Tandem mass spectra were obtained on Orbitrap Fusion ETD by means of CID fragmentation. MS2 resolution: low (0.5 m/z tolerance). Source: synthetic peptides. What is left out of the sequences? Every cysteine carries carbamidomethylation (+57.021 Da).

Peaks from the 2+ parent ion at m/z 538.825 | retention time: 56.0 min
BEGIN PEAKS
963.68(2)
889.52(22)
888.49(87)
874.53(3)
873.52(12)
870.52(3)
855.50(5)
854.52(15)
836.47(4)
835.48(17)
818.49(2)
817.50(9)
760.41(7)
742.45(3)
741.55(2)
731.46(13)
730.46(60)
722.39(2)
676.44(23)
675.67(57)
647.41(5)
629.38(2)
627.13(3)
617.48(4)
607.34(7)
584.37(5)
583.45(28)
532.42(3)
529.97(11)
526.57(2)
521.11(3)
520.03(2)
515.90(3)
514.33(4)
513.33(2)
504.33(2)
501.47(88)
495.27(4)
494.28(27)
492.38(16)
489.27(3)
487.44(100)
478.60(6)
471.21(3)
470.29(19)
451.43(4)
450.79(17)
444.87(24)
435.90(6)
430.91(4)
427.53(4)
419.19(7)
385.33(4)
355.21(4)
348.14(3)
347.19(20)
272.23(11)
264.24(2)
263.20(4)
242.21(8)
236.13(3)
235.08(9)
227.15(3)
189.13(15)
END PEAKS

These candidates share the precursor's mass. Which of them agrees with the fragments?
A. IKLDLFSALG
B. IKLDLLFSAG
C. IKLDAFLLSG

A (IKLDLFSALG). The counts of b and y ions that match are 16 for A, 10 for B and 8 for C.

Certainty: 99%
Fragment ions: 189.13: y2 +LG, 347.19: y4 +SA, 494.28: y5 +F, 607.34: y6 +L, 722.39: y7 +D, 835.48: y8 +L, 242.21: b2 +IK, 355.21: b3 +L, 470.29: b4 +D, 583.45: b5 +L, 730.46: b6 +F, 817.50: b7 +S, 888.49: b8 +A, 444.87: b8++, 501.47: b9++ +L, 870.52: b8-H2O, 529.97: prec-H2O++, 471.21: b4 isotope, 495.27: y5 isotope, 584.37: b5 isotope, 731.46: b6 isotope, 818.49: b7 isotope, 836.47: y8 isotope, 889.52: b8 isotope